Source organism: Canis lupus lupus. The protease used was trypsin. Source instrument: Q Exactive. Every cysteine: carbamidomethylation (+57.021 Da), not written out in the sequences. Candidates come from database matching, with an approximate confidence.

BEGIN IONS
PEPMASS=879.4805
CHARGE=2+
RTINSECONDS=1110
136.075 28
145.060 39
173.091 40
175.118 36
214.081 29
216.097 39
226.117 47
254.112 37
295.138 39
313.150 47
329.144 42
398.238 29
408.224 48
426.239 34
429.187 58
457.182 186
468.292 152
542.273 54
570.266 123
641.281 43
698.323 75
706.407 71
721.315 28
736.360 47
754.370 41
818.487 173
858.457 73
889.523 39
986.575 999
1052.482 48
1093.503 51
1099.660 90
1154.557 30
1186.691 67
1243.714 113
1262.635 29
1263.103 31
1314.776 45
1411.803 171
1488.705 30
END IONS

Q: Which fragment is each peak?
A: 175.12 y1 +R | 468.29 y4 +PPV | 818.49 y8 | 889.52 y9 +A | 986.58 y10 +P | 1099.66 y11 +I | 1186.69 y12 +S | 1243.71 y13 +G | 1411.80 y15 +PA | 706.41 y15++ | 173.09 b2 +AT | 329.14 b4-H2O | 641.28 b8-H2O | 754.37 b9-H2O | 145.06 internal-GS | 216.10 internal-AGS | 226.12 internal-PAG | 313.15 internal-SPAG

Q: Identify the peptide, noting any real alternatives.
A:
* ATSSPAGSIPAPGPVPPVR 0.99